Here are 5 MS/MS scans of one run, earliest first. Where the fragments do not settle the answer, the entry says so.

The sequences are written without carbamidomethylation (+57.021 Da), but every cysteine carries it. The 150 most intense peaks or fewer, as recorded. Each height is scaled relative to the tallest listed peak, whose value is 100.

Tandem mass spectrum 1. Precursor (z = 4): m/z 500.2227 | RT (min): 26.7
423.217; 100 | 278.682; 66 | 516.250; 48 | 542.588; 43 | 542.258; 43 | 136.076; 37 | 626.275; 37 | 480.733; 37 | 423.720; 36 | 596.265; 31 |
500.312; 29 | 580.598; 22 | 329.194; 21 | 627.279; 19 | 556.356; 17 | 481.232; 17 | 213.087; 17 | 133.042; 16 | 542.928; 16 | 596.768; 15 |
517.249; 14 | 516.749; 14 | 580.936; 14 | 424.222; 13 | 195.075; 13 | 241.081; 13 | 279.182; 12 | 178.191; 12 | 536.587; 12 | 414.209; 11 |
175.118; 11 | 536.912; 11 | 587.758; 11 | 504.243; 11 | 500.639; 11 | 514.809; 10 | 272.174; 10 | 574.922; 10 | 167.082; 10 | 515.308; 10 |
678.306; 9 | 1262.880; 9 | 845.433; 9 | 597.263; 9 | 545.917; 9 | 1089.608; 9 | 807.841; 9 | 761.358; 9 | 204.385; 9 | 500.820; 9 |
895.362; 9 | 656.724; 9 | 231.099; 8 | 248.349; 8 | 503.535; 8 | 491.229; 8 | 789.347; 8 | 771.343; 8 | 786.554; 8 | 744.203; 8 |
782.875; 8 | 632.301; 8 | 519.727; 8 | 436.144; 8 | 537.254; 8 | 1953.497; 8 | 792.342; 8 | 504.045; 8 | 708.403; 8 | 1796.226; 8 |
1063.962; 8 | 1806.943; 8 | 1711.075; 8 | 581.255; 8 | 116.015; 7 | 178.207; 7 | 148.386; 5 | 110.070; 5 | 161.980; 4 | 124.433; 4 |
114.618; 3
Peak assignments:
m/z 423.22: y(7)++
m/z 278.68: y(5)++
m/z 516.25: y(9)++
m/z 542.59: y(13)+++ isotope
m/z 542.26: y(13)+++
m/z 136.08: immonium Y
m/z 626.28: b(5)-H2O
m/z 480.73: y(8)++
m/z 423.72: y(7)++ isotope
m/z 596.27: y(10)++
m/z 580.60: y(14)+++
m/z 329.19: y(3)
m/z 627.28: b(5)-H2O isotope
m/z 556.36: y(5)
m/z 481.23: y(8)++ isotope
m/z 133.04: immonium C(cam)
m/z 596.77: y(10)++ isotope
m/z 517.25: y(9)++ 2nd isotope
m/z 516.75: y(9)++ isotope
m/z 580.94: y(14)+++ isotope
m/z 424.22: y(7)++ 2nd isotope
m/z 241.08: b(2)-H2O
m/z 279.18: y(5)++ isotope
m/z 414.21: y(7)-H2O++
m/z 175.12: y(1)
m/z 587.76: y(10)-NH3++
m/z 504.24: y(12)+++
m/z 272.17: y(2)
m/z 845.43: y(7)
m/z 231.10: a(2)
m/z 789.35: b(6)-H2O
Best hit: EEDNK(+28.03)YCADCEAK(+28.03)GPR
Assignment confidence: probable, 85%
Modified residues: dimethylation on K5 and dimethylation on K13
Molecular formula: C81H128N24O31S2
Cleavages seen: 11 of 15
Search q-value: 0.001
Protein: Stromal membrane-associated protein 1 (Smap1, Q91VZ6)
Neutral mass: 1996.862 Da

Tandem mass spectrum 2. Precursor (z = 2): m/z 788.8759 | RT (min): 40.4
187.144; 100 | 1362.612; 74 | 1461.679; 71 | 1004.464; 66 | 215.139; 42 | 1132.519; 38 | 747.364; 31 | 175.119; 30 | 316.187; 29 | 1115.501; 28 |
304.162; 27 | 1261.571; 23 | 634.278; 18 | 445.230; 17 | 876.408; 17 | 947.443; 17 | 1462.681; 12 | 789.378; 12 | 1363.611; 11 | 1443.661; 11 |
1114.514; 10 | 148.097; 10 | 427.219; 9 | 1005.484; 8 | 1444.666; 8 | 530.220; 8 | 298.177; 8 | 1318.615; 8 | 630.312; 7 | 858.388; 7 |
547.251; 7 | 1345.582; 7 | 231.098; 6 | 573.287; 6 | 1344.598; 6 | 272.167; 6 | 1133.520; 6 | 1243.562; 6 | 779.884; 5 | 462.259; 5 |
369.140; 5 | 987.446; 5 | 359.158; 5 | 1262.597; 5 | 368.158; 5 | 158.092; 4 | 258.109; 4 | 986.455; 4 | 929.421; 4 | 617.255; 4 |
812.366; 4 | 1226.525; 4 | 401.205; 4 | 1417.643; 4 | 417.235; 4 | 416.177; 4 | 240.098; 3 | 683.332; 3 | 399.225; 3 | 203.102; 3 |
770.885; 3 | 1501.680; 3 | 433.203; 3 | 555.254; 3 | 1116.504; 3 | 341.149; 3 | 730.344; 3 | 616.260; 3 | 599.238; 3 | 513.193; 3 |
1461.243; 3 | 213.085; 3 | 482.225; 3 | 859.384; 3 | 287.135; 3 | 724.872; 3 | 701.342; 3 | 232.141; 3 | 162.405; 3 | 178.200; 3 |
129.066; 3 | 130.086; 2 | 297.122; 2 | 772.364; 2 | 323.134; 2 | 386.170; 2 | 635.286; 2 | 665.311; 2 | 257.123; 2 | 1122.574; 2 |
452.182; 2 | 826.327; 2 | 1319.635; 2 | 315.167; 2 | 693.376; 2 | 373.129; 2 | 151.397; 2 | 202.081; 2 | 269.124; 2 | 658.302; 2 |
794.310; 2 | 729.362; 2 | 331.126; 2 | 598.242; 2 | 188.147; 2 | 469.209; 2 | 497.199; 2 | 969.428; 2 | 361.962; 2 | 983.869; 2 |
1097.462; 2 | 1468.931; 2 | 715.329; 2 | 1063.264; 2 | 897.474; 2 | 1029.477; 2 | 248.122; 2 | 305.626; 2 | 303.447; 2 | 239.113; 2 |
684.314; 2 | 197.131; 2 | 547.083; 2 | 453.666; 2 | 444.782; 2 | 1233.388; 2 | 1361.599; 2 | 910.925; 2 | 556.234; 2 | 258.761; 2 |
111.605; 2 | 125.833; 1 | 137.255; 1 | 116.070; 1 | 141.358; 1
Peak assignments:
m/z 187.14: a(2)
m/z 1362.61: y(12)
m/z 1461.68: y(13)
m/z 1004.46: y(9)
m/z 215.14: b(2)
m/z 1132.52: y(10)
m/z 747.36: y(6)
m/z 175.12: y(1)
m/z 316.19: b(3)
m/z 1115.50: y(10)-NH3
m/z 304.16: y(2)
m/z 1261.57: y(11)
m/z 634.28: y(5)
m/z 445.23: b(4)
m/z 876.41: y(7)
m/z 947.44: y(8)
m/z 1462.68: y(13) isotope
m/z 1363.61: y(12) isotope
m/z 1443.66: y(13)-H2O
m/z 1114.51: y(10)-H2O
m/z 427.22: b(4)-H2O
m/z 1444.67: y(13)-H2O isotope
m/z 530.22: y(4)-NH3
m/z 298.18: b(3)-H2O
m/z 630.31: b(6)
m/z 858.39: y(7)-H2O
m/z 547.25: y(4)
m/z 1345.58: y(12)-NH3
m/z 231.10: TE internal
m/z 573.29: b(5)
m/z 1344.60: y(12)-H2O
m/z 1133.52: y(10) isotope
m/z 1243.56: y(11)-H2O
m/z 987.45: y(9)-NH3
m/z 359.16: TEQ internal
m/z 158.09: y(1)-NH3
m/z 258.11: EQ internal
m/z 986.46: y(9)-H2O
m/z 617.26: y(5)-NH3
m/z 401.21: AELS internal
m/z 417.24: a(4)
m/z 416.18: y(3)-NH3
m/z 240.10: EQ-H2O internal
m/z 683.33: b(7)-H2O
m/z 203.10: TE-CO internal
m/z 433.20: y(3)
m/z 1116.50: y(10)-NH3 isotope
m/z 341.15: TEQ-H2O internal
m/z 730.34: y(6)-NH3
m/z 213.09: TE-H2O internal
m/z 859.38: y(7)-H2O isotope
m/z 287.14: y(2)-NH3
m/z 701.34: b(7)
m/z 129.07: GA internal
m/z 386.17: EQGA internal
m/z 635.29: y(5) isotope
m/z 257.12: QGA internal
m/z 315.17: LSN internal
m/z 202.08: SN internal
m/z 331.13: SNE internal
m/z 188.15: a(2) isotope
m/z 684.31: b(7)-NH3
m/z 197.13: b(2)-H2O
m/z 116.07: b(1)
Best hit: (+28.03)-SVTEQGAELSNEER
Assignment confidence: probable, 90%
Modified residues: dimethylation on the N-terminus
Molecular formula: C63H105N19O28
Cleavages seen: 13 of 13
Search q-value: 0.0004
Neutral mass: 1575.737 Da

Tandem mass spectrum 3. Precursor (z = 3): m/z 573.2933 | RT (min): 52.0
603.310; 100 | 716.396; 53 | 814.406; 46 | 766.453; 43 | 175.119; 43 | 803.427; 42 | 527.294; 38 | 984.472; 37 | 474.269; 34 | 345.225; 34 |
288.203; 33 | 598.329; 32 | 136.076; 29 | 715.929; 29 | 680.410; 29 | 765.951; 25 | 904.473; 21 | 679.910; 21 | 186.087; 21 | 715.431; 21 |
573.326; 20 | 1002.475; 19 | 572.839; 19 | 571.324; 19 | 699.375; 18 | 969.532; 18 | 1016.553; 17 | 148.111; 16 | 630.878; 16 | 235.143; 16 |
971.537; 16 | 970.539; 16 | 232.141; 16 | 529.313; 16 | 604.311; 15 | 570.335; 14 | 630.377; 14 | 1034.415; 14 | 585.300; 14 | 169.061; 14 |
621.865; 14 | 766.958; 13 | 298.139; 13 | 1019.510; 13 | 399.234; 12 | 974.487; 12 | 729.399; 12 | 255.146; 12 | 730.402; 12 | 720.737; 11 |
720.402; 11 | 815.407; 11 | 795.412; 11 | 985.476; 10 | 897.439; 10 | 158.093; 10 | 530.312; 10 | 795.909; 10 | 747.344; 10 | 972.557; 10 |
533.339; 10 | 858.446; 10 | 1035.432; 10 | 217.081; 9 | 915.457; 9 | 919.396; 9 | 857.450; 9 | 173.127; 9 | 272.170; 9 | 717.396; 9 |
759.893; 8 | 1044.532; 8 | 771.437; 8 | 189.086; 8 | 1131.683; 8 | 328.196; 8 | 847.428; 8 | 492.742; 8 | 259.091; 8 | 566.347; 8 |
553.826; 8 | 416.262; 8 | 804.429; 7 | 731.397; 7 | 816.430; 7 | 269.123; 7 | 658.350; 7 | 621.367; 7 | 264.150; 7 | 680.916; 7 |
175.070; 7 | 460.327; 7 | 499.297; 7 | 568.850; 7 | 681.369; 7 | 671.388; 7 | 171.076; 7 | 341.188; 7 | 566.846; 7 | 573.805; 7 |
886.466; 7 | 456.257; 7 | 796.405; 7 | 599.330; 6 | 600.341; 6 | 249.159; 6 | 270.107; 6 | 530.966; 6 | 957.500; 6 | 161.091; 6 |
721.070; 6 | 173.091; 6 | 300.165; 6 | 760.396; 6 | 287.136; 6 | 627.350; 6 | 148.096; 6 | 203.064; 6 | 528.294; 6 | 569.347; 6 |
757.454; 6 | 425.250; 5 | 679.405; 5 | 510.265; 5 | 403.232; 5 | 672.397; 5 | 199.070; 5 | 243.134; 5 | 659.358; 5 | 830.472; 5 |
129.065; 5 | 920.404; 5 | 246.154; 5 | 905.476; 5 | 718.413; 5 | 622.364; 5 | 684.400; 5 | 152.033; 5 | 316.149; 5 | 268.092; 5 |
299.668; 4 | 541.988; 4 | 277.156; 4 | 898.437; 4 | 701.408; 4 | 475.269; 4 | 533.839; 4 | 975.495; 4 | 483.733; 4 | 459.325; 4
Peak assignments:
m/z 603.31: y(5)
m/z 716.40: y(6)
m/z 814.41: b(7)
m/z 175.12: y(1)
m/z 803.43: y(7)
m/z 527.29: b(4)
m/z 984.47: b(9)-H2O
m/z 474.27: y(4)
m/z 345.23: y(3)
m/z 598.33: b(5)
m/z 904.47: y(8)
m/z 1002.48: b(9)
m/z 699.38: b(6)
m/z 232.14: y(2)
m/z 604.31: y(5) isotope
m/z 570.34: a(5)
m/z 585.30: y(5)-H2O
m/z 1019.51: y(9)
m/z 399.23: b(3)
m/z 974.49: a(9)
m/z 255.15: b(4)-H2O++
m/z 815.41: b(7) isotope
m/z 985.48: b(9)-H2O isotope
m/z 897.44: b(8)-H2O
m/z 158.09: y(1)-NH3
m/z 217.08: TD internal
m/z 915.46: b(8)
m/z 272.17: a(2)
m/z 717.40: y(6) isotope
m/z 189.09: TS internal
m/z 328.20: y(3)-NH3
m/z 492.74: b(9)-H2O++
m/z 259.09: EE internal
m/z 804.43: y(7) isotope
m/z 264.15: b(4)++
m/z 499.30: a(4)
m/z 681.37: b(6)-H2O
m/z 671.39: a(6)
m/z 171.08: TS-H2O internal
m/z 341.19: b(6)-H2O++
m/z 886.47: y(8)-H2O
m/z 456.26: y(4)-H2O
m/z 599.33: b(5) isotope
m/z 161.09: TS-CO internal
m/z 173.09: AT internal
m/z 300.17: b(2)
m/z 528.29: b(4) isotope
m/z 672.40: a(6) isotope
m/z 199.07: TD-H2O internal
m/z 243.13: IE internal
m/z 905.48: y(8) isotope
m/z 299.67: b(5)++
m/z 898.44: b(8)-H2O isotope
m/z 475.27: y(4) isotope
m/z 975.50: a(9) isotope
Best hit: R(+28.03)DVQATDTSIEELGR
Assignment confidence: probable, 85%
Modified residues: dimethylation on R1
Molecular formula: C70H120N22O28
Cleavages seen: 13 of 14
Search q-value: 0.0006
Protein: Stomatin-like protein 2, mitochondrial (Stoml2, Q99JB2)
Neutral mass: 1716.858 Da

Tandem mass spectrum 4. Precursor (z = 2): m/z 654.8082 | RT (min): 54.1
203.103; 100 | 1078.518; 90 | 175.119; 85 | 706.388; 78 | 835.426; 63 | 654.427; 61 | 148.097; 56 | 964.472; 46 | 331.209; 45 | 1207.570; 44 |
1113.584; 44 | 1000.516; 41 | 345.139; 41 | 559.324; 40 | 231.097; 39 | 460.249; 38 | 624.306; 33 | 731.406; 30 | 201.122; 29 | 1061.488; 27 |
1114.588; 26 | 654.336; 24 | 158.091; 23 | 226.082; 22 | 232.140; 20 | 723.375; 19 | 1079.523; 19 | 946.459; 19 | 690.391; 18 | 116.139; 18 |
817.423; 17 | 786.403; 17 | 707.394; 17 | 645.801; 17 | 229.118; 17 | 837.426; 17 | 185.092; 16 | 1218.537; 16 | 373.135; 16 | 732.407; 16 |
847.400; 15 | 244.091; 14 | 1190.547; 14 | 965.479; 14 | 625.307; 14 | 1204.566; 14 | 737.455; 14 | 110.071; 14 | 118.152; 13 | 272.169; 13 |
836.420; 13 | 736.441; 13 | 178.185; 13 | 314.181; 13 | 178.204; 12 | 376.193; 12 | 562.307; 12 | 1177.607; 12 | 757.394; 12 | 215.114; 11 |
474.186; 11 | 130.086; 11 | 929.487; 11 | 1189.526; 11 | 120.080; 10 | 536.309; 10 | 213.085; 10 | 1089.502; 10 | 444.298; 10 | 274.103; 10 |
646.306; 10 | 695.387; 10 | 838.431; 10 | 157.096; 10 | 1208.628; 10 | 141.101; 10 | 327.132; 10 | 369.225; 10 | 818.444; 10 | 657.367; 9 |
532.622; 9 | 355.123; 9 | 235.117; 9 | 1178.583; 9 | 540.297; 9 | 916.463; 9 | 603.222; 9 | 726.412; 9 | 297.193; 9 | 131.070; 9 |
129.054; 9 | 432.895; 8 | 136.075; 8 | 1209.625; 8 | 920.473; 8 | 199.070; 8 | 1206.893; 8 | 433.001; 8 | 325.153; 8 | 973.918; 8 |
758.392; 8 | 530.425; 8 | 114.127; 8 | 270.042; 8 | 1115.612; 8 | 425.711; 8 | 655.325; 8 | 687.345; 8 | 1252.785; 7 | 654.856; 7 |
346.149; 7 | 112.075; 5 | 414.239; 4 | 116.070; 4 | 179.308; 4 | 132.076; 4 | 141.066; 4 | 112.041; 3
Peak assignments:
m/z 203.10: a(2)
m/z 1078.52: y(9)
m/z 175.12: y(1)
m/z 706.39: y(6)
m/z 835.43: y(7)
m/z 964.47: y(8)
m/z 331.21: y(3)
m/z 345.14: b(3)
m/z 559.32: y(5)
m/z 231.10: b(2)
m/z 460.25: y(4)
m/z 201.12: VE-CO internal
m/z 1061.49: y(9)-NH3
m/z 158.09: y(1)-NH3
m/z 226.08: NE-H2O internal
m/z 232.14: y(2)
m/z 1079.52: y(9) isotope
m/z 946.46: y(8)-H2O
m/z 817.42: y(7)-H2O
m/z 707.39: y(6) isotope
m/z 645.80: parent-H2O++
m/z 229.12: VE internal
m/z 373.14: NEE internal
m/z 244.09: NE internal
m/z 965.48: y(8) isotope
m/z 314.18: y(3)-NH3
m/z 215.11: y(2)-NH3
m/z 474.19: b(4)
m/z 120.08: immonium F
m/z 213.09: b(2)-H2O
m/z 646.31: parent-H2O++ isotope
m/z 157.10: VG internal
m/z 327.13: b(3)-H2O
m/z 355.12: NEE-H2O internal
m/z 603.22: b(5)
Best hit: SE(+14.02)NEEFVEVGR
Assignment confidence: probable, 90%
Modified residues: methylation on E2
Molecular formula: C55H85N15O22
Cleavages seen: 9 of 10
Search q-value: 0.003
Protein: cAMP-dependent protein kinase type I-alpha regulatory subunit (Prkar1a, Q9DBC7)
Neutral mass: 1307.602 Da

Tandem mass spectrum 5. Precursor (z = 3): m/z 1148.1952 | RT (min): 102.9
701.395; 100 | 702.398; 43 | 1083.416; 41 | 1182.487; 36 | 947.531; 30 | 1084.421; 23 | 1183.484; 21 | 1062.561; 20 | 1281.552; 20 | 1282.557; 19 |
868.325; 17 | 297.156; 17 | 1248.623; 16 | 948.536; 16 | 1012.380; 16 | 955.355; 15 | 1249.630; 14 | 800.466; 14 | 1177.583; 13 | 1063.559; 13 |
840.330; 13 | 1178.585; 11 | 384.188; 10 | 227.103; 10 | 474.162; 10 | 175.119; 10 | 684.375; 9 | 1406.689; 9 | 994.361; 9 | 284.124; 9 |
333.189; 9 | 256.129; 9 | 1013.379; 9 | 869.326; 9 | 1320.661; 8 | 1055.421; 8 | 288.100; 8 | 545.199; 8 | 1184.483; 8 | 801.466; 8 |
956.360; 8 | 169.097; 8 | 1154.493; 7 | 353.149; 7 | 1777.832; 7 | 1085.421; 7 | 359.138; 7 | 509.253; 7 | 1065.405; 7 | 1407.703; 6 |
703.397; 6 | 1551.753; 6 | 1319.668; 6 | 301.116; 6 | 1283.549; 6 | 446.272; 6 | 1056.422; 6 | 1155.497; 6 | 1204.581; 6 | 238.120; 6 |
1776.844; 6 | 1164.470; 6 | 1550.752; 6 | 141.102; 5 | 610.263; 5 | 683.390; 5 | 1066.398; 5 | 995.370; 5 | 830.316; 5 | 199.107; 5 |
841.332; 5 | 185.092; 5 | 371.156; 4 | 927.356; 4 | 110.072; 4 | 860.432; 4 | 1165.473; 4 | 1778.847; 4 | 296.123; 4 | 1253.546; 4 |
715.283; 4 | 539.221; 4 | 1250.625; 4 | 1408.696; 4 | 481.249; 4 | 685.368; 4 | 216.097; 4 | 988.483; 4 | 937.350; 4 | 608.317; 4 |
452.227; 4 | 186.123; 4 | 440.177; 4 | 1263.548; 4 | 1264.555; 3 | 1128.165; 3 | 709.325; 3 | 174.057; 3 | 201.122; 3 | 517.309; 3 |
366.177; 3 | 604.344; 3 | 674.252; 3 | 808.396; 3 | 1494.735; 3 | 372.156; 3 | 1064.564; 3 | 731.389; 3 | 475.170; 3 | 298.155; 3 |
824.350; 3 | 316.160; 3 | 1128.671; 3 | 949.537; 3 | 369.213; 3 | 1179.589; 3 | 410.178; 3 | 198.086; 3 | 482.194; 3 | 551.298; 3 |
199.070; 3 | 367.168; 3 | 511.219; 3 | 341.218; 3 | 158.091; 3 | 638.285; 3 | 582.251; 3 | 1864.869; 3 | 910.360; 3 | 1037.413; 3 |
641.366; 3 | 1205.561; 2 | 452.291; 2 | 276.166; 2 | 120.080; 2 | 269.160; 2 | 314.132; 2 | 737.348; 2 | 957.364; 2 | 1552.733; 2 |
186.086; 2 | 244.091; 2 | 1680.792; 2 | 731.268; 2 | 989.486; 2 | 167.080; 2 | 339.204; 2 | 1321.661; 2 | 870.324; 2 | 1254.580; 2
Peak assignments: -
Best hit: unknown
Neutral mass: 3441.564 Da

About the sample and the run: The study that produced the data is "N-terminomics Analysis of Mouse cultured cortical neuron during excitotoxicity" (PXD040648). The sample was sourced from Mus musculus. Proteins were cut into peptides with trypsin. Data were collected with HCD fragmentation on LTQ Orbitrap.